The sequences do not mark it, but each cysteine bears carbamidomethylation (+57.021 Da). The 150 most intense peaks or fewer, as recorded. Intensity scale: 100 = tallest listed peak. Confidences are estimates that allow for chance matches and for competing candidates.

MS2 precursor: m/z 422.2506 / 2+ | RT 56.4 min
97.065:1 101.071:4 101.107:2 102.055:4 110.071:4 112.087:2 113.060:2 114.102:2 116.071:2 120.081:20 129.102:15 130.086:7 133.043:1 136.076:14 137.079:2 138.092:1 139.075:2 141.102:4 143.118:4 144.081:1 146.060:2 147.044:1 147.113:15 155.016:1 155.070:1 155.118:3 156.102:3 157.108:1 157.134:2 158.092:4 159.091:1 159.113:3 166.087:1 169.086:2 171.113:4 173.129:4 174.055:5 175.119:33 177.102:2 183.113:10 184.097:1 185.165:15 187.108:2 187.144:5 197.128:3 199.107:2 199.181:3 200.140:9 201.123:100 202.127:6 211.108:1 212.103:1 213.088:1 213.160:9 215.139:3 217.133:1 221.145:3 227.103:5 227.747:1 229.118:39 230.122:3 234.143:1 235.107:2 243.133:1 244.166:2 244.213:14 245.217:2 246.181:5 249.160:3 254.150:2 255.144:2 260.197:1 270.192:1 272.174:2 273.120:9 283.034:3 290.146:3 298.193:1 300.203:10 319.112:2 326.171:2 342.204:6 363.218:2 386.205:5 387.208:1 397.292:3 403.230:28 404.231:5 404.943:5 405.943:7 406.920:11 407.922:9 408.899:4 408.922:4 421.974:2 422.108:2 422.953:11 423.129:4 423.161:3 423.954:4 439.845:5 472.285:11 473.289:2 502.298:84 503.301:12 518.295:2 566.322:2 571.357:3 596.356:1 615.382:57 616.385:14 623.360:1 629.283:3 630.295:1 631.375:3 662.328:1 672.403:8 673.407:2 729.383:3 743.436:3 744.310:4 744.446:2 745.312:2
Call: DLIVIDR
Probability: 95%
Chemical formula: C37H66N10O12 | Mass error: +0.6 ppm | Explained intensity: 53% | Backbone bonds with an ion: 5 of 6 | Protein: Chaperone DnaJ C-terminal domain-containing protein (EHI_121060, C4M7R0) | Residues: 610-616 | Measured neutral mass: 842.487 Da | Residues the ladder does not order: D1-L2
Fragment ions: 112.09 (Imm-R-NH3) | 157.11 (y1-H2O) | 158.09 (y1-NH3) | 175.12 (y1) | 185.17 (IV-CO internal) | 201.12 (a2) | 202.13 (a2 iso1) | 211.11 (b2-H2O) | 213.16 (IV internal) | 229.12 (b2) | 230.12 (b2 iso1) | 273.12 (y2-NH3) | 290.15 (y2) | 342.20 (b3) | 386.21 (y3-NH3) | 387.21 (y3-NH3 iso1) | 403.23 (y3) | 404.23 (y3 iso1) | 502.30 (y4) | 503.30 (y4 iso1) | 615.38 (y5) | 616.39 (y5 iso1)

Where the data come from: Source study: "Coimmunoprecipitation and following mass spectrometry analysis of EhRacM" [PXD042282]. Species: Entamoeba histolytica HM-1:IMSS. Conditions of this sample: strain: HM-1:IMSS; material: trophozoites; genotype: HA-EhRacM overexpression; treatment: DSP crosslinking; medium: BIS medium; extract: anti-HA co-immunoprecipitation eluate. The proteins were cleaved with trypsin. Source instrument: Orbitrap Fusion Lumos.